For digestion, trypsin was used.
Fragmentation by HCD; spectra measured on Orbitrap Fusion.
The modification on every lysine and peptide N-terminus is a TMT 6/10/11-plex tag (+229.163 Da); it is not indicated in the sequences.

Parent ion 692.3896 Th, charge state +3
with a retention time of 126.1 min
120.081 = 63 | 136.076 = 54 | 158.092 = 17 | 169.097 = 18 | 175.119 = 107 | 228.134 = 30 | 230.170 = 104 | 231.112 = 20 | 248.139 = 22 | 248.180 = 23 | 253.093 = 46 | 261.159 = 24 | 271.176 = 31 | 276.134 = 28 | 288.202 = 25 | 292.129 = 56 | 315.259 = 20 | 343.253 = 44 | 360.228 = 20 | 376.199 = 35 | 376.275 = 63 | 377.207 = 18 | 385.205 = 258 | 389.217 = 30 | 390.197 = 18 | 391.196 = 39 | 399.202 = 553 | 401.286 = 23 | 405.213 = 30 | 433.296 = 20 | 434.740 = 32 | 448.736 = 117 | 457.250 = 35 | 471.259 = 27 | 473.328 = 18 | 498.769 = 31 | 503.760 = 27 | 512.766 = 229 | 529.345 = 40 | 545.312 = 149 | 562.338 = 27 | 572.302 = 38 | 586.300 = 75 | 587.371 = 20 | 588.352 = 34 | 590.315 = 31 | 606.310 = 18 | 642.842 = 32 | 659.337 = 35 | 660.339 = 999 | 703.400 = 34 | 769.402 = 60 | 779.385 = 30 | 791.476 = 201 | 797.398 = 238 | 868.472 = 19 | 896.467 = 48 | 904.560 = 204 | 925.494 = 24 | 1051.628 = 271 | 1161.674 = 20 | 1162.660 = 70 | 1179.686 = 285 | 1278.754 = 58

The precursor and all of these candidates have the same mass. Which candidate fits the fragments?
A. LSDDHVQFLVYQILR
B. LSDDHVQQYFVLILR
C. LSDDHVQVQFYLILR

LSDDHVQFLVYQILR, labeled A.

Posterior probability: 99%
What each peak is: y1 (175.12); y2 (288.20); y3 (401.29); y4 (529.35); y6 (791.48); y7 (904.56); y8 (1051.63); y9 (1179.69); y10 (1278.75); b1 (343.25); b3 (545.31); b4 (660.34); b5 (797.40); b5^2 (399.20); b6 (896.47); b6^2 (448.74); b7^2 (512.77); b8^2 (586.30); b9^2 (642.84); y1-NH3 (158.09); y2-NH3 (271.18); y9-NH3 (1162.66); b5-H2O (779.39); b5-H2O^2 (390.20); b7-H2O^2 (503.76); a1 (315.26); a5 (769.40); a6 (868.47); int(VQ) (228.13); int(QF-CO) (248.14); int(DH) (253.09); int(FL) (261.16); int(QF) (276.13); int(YQ) (292.13); int(FLV) (360.23); int(QFL) (389.22); int(VYQ) (391.20); int(YQI) (405.21); immonium F (120.08); immonium Y (136.08); cleaved tag (230.17)